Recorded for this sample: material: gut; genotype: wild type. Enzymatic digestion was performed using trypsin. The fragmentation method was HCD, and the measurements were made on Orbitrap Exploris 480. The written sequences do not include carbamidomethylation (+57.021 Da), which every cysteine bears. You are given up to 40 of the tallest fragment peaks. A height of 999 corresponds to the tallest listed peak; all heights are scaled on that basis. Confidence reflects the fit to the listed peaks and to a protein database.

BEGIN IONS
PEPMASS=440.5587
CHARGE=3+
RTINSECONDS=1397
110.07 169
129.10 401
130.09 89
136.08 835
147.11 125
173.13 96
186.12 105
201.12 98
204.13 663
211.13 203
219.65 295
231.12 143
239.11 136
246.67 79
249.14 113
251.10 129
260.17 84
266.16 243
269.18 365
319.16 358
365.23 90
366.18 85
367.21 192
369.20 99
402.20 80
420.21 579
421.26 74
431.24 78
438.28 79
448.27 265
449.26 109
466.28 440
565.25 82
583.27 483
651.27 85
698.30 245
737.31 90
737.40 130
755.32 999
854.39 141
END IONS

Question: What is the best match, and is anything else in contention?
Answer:
1. KHTVVGDYTDGK | 99%

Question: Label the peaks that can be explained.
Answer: {"y7": 755.32, "Imm-Y": 136.08, "y2": 204.13, "y4": 420.21, "y5": 583.27, "b4": 466.28, "y1-H2O": 129.10, "y3": 319.16, "b4-H2O": 448.27, "y6": 698.30, "b2": 266.16, "b3": 367.21, "Imm-H": 110.07, "y8": 854.39, "int(HT)": 239.11, "b7": 737.40, "y1": 147.11, "b2-NH3": 249.14, "y2-H2O": 186.12, "b7²⁺": 369.20, "int(TV)": 201.12, "int(TV-CO)": 173.13, "y7-H2O": 737.31, "y1-NH3": 130.09, "y4-H2O": 402.20, "a4": 438.28}

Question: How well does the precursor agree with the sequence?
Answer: The mass error is +1.9 ppm, as the calculated m/z is 440.5579.

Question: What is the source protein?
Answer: Serotransferrin (tfa, B8JL43), residues 533 to 544.

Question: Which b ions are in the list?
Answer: b2, b3, b4 and b7.